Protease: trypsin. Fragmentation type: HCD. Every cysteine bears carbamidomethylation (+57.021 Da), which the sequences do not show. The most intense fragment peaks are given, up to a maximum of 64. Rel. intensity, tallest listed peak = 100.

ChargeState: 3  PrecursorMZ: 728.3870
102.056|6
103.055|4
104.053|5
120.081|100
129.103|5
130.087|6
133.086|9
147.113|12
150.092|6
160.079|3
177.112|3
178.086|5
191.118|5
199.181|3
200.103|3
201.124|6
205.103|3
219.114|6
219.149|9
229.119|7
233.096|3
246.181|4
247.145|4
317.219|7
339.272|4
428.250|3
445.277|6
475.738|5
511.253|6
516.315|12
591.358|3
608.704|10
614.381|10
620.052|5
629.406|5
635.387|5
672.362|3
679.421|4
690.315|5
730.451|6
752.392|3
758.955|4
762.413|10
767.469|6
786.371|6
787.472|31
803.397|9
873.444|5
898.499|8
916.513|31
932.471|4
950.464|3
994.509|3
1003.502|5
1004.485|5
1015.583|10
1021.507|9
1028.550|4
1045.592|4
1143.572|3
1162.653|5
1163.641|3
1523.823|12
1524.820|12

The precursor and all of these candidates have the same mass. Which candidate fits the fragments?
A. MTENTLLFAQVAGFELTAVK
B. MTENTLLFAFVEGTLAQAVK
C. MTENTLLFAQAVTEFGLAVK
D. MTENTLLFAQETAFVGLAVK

B, sequence MTENTLLFAFVEGTLAQAVK. A count of matched b and y ions gives 9 for A, 16 for B, 9 for C and 9 for D.

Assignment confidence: 0.99
Peak labels: 120.081 (imm. F), 787.472 (y8), 916.513 (y9), 516.315 (y5), 147.113 (y1), 1015.583 (y10), 803.397 (b7), 1021.507 (b9), 219.149 (int. FV-CO), 898.499 (y9-H2O), 317.219 (y3), 229.119 (int. VE), 730.451 (y7), 219.114 (int. FA), 102.056 (imm. E), 130.087 (y1-NH3), 445.277 (y4), 201.124 (int. VE-CO), 786.371 (b7-NH3), 1003.502 (b9-H2O), 629.406 (y6), 104.053 (imm. M), 1004.485 (b9-NH3), 191.118 (int. FA-CO), 129.103 (y1-H2O), 1162.653 (y11), 690.315 (b6), 246.181 (y2), 932.471 (b8-H2O), 247.145 (int. FV), 200.103 (int. AQ), 950.464 (b8), 233.096 (b2), 205.103 (a2), 428.250 (y4-NH3)